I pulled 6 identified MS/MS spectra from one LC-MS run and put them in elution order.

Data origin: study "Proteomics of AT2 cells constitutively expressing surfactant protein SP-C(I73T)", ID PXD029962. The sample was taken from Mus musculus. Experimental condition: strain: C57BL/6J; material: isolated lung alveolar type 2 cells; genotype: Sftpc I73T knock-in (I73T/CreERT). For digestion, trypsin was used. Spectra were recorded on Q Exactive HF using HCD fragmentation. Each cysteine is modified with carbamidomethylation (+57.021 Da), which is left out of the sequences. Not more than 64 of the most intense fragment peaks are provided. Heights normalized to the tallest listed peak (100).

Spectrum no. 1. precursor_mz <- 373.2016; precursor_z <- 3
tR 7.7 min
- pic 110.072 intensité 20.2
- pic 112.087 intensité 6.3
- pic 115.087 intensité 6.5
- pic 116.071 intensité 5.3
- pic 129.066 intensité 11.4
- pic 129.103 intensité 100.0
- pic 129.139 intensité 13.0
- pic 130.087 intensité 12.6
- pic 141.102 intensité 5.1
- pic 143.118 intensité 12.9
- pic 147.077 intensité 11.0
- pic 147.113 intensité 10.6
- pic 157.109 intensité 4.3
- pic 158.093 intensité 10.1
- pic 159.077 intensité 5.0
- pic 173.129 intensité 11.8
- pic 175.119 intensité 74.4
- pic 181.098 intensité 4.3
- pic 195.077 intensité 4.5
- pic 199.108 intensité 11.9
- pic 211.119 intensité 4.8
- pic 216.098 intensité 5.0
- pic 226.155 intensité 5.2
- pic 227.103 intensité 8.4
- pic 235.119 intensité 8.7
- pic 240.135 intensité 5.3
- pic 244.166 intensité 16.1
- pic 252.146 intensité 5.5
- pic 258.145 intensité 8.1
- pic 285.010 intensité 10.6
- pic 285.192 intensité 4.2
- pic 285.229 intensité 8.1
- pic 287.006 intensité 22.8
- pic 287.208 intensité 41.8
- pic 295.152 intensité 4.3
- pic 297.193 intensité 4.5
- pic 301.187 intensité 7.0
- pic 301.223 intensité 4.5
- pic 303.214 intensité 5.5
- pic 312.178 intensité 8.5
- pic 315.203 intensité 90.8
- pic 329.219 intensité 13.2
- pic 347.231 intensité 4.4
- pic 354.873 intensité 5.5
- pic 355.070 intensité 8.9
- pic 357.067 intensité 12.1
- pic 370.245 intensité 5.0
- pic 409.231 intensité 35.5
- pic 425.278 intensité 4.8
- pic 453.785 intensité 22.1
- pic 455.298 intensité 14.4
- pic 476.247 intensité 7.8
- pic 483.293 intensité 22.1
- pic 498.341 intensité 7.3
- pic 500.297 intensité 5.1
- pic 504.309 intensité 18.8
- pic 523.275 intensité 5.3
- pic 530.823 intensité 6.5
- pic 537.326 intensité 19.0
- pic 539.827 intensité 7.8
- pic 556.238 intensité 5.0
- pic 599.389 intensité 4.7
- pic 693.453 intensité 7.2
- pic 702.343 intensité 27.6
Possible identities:
#1 SSLKPESNQK | fairly confident, 90%
Backbone bonds with an ion: 3 of 9; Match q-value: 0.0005
Fragment annotation:
129.10 → y1-H2O
702.34 → y6
130.09 → y1-NH3
147.08 → a2
147.11 → y1
258.15 → y2-NH3
476.25 → y4

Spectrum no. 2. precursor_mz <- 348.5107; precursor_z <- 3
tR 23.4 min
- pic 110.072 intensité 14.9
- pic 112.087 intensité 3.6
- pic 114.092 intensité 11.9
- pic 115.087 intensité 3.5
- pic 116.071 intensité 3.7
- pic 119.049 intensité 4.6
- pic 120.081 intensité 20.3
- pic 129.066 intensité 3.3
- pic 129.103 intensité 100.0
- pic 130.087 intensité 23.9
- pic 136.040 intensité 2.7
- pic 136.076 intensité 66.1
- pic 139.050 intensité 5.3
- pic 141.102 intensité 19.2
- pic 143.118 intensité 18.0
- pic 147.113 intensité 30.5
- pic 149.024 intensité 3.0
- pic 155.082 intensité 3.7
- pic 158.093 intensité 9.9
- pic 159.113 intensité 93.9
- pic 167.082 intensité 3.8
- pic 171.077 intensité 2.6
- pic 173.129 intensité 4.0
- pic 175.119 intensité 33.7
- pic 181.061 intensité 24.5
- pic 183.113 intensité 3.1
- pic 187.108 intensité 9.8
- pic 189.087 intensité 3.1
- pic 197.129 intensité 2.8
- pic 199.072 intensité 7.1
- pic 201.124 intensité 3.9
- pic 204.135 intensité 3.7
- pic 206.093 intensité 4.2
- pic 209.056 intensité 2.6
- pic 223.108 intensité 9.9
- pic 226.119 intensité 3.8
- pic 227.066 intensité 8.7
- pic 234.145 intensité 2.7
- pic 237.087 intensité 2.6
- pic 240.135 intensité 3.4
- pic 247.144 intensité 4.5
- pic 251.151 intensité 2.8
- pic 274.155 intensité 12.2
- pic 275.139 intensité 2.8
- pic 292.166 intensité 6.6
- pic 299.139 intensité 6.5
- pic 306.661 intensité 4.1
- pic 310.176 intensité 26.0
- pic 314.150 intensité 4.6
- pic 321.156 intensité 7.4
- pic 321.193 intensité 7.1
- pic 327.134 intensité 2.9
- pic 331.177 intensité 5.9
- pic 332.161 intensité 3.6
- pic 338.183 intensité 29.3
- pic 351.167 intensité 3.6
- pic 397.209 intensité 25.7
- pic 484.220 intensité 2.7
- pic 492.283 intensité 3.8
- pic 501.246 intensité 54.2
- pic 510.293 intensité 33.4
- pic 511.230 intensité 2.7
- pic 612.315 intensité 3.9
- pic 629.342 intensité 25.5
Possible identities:
#1 EDGLKYYR | confident, 99%
Backbone bonds with an ion: 4 of 7; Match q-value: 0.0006
Fragment annotation:
136.08 → immonium Y
501.25 → y3
175.12 → y1
338.18 → y2
629.34 → y4
158.09 → y1-NH3
227.07 → b2-H2O
321.16 → y2-NH3
306.66 → y4-NH3++
612.32 → y4-NH3
112.09 → immonium R-NH3
484.22 → y3-NH3

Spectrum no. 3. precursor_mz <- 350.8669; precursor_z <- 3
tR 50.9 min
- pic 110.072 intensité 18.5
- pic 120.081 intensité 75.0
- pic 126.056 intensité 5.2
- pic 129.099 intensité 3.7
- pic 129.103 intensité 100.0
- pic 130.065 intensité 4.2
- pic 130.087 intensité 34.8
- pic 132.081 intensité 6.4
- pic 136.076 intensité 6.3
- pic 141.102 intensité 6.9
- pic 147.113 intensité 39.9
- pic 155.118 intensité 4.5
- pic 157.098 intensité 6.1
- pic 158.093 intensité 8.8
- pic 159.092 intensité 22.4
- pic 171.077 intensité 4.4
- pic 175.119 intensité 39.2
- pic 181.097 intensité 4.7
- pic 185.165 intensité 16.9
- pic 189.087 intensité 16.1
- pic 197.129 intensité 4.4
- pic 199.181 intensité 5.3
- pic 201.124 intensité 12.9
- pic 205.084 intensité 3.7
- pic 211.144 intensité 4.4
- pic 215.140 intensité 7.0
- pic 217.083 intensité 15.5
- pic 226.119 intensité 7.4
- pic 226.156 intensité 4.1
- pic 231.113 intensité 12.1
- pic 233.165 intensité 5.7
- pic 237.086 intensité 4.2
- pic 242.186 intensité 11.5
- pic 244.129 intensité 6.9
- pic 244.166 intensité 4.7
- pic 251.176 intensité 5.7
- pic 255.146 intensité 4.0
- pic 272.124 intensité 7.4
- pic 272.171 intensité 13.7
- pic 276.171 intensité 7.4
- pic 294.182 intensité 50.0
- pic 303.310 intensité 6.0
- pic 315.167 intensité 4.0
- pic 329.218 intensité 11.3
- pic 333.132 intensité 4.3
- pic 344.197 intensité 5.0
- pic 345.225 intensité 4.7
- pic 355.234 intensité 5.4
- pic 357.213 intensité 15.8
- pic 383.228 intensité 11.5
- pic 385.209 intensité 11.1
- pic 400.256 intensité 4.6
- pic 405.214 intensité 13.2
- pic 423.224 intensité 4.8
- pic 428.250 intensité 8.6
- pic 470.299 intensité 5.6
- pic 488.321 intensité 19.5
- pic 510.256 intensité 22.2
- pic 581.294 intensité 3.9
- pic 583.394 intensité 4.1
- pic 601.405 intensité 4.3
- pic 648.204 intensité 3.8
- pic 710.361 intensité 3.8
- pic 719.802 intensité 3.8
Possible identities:
#1 LKDIASEFK | confident, 99%
Backbone bonds with an ion: 7 of 8; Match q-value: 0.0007
Fragment annotation:
129.10 → y1-H2O
120.08 → immonium F
294.18 → y2
147.11 → y1
130.09 → y1-NH3
510.26 → y4
357.21 → b3
405.21 → y3-H2O
242.19 → b2
329.22 → a3
428.25 → KDIA internal
276.17 → y2-H2O
470.30 → b4
423.22 → y3
581.29 → y5

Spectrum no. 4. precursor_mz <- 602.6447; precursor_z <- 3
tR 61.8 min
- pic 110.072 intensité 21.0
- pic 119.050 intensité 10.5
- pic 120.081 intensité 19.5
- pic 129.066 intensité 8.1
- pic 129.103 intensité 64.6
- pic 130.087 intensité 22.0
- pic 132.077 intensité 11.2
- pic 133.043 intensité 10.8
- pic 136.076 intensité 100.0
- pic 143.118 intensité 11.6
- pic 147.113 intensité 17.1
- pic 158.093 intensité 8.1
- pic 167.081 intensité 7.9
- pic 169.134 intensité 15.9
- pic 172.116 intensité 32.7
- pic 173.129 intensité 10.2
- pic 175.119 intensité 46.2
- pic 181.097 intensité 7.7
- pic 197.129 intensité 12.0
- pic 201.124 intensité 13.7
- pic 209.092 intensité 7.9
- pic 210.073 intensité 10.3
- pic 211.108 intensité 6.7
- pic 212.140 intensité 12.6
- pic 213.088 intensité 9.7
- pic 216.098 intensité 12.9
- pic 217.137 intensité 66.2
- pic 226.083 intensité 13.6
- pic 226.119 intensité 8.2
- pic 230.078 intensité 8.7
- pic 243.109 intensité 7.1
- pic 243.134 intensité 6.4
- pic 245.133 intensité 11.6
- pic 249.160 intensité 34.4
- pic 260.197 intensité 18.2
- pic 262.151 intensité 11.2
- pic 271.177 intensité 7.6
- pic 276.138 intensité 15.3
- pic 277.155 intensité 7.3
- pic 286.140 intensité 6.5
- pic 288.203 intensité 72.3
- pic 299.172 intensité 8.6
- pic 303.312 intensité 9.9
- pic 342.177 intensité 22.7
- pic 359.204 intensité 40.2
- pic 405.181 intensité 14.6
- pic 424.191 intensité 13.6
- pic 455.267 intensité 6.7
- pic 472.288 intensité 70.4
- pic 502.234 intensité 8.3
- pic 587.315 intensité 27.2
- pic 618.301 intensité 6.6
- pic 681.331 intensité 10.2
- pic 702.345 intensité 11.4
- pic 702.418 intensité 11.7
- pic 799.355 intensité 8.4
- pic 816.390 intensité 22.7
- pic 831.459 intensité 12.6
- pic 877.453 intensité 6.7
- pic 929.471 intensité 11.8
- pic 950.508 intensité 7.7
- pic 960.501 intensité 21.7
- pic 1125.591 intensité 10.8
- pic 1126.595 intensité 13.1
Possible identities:
#1 YLM(ox)KEPVLNDDLPSR | confident, 99%
Backbone bonds with an ion: 11 of 14; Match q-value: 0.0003
Fragment annotation:
136.08 → immonium Y
472.29 → y4
175.12 → y1
359.20 → y3
249.16 → a2
587.32 → y5
816.39 → y7
342.18 → y3-NH3
405.18 → M(ox)KE internal
424.19 → b3
1126.60 → y10 13C
929.47 → y8
702.35 → y6
262.15 → y2
1125.59 → y10
681.33 → b5
799.36 → y7-NH3
502.23 → M(ox)KEP internal
158.09 → y1-NH3
277.16 → b2
877.45 → b7

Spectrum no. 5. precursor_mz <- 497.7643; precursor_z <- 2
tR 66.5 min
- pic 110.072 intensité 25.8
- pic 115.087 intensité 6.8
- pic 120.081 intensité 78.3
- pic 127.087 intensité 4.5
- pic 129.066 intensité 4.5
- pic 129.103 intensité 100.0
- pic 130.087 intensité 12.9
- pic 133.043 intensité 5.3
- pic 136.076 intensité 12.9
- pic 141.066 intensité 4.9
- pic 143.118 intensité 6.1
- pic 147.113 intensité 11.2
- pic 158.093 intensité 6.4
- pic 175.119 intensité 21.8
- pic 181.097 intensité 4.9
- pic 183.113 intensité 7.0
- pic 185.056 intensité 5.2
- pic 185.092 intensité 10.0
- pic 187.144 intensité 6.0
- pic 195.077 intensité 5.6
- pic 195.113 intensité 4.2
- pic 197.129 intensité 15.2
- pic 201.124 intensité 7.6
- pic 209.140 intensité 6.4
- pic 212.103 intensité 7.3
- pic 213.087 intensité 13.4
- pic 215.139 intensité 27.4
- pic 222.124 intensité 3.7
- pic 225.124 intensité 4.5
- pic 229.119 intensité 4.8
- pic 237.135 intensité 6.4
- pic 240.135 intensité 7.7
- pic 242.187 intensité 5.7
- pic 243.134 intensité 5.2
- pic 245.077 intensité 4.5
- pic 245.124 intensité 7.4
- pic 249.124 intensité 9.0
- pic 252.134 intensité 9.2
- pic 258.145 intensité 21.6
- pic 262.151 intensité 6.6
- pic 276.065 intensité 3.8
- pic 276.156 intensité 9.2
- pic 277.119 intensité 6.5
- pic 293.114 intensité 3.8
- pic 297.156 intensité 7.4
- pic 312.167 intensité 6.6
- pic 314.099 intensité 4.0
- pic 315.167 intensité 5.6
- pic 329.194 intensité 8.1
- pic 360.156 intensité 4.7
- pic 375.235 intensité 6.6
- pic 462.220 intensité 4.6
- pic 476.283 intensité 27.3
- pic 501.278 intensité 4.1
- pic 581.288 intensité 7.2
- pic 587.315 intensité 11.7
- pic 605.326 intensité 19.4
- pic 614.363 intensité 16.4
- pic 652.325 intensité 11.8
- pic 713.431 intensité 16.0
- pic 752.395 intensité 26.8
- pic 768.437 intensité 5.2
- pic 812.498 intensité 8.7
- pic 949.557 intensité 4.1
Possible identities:
#1 ELFETISR | confident, 99%
Backbone bonds with an ion: 6 of 7; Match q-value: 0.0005
Fragment annotation:
120.08 → immonium F
215.14 → a2
476.28 → y4
752.40 → y6
175.12 → y1
605.33 → y5
587.32 → y5-H2O
245.12 → y2-NH3
262.15 → y2
375.24 → y3
158.09 → y1-NH3
243.13 → b2
225.12 → b2-H2O

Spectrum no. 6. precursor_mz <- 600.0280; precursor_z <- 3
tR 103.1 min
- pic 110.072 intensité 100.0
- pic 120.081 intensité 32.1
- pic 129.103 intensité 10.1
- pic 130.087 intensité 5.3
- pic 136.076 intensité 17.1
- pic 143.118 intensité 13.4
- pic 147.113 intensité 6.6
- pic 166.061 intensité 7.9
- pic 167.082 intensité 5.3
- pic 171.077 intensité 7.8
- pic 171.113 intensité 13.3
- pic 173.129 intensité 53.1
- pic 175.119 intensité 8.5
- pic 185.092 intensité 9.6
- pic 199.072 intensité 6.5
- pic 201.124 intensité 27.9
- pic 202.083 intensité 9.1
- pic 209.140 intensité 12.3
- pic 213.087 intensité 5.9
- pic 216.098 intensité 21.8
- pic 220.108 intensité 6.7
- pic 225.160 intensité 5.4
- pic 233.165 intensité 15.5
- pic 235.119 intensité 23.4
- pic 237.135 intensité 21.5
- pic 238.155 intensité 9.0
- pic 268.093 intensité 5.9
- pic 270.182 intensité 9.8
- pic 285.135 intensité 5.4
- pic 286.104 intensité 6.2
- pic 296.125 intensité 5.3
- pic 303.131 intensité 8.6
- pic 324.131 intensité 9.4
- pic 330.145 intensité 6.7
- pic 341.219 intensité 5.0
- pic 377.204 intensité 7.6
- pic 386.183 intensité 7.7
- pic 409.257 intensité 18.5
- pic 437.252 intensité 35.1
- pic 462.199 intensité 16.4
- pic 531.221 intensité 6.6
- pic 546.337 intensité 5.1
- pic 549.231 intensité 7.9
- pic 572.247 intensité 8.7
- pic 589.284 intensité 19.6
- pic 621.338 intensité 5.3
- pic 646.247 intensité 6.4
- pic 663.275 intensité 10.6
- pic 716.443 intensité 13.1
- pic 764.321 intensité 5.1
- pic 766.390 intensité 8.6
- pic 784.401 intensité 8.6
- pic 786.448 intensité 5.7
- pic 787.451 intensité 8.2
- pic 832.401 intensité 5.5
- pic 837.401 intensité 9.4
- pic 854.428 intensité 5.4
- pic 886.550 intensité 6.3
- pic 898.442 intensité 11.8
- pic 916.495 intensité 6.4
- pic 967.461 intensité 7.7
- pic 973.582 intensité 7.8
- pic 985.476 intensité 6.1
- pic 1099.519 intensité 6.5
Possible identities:
#1 GLVAVVTGGASGLGLATAKR | fairly confident, 90%
Backbone bonds with an ion: 9 of 19; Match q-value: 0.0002
Fragment annotation:
143.12 → a2
171.11 → b2
716.44 → y7
270.18 → b3
238.16 → y4++
175.12 → y1
973.58 → y10
886.55 → y9
546.34 → y5
341.22 → b4